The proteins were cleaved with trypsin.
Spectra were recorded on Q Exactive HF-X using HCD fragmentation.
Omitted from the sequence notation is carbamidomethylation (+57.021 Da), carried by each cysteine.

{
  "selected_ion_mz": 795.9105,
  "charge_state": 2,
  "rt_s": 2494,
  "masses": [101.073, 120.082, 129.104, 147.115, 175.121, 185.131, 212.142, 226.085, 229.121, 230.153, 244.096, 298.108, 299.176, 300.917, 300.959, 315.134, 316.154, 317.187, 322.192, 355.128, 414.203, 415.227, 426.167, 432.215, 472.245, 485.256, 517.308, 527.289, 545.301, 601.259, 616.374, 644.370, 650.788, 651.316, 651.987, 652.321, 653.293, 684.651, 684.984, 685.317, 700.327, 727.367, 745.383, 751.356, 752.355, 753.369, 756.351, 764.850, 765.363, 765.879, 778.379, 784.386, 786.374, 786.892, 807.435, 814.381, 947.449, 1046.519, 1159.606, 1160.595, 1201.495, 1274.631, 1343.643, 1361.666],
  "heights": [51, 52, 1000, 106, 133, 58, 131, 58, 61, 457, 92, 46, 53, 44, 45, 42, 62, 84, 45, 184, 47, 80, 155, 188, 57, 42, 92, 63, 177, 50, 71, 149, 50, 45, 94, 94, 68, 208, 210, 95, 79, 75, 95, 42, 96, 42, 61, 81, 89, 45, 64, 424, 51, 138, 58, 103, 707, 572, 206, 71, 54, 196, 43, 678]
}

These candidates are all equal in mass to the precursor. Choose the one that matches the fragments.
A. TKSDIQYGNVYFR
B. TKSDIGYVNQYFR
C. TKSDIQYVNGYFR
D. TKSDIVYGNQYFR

D (TKSDIVYGNQYFR).

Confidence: 99%
Matched peaks:
- Q immonium, 101.073
- F immonium, 120.082
- y1, 175.121
- b2-H2O, 212.142
- int DI, 229.121
- b2, 230.153
- b3-H2O, 299.176
- int SDI, 316.154
- b3, 317.187
- y2, 322.192
- b4-H2O, 414.203
- int SDIV, 415.227
- b4, 432.215
- y3, 485.256
- a5, 517.308
- b5-H2O, 527.289
- b5, 545.301
- a6, 616.374
- b6, 644.370
- y5, 727.367
- y12++, 745.383
- y6, 784.386
- b7, 807.435
- y7, 947.449
- y8, 1046.519
- y9, 1159.606
- y10, 1274.631
- y11-H2O, 1343.643
- y11, 1361.666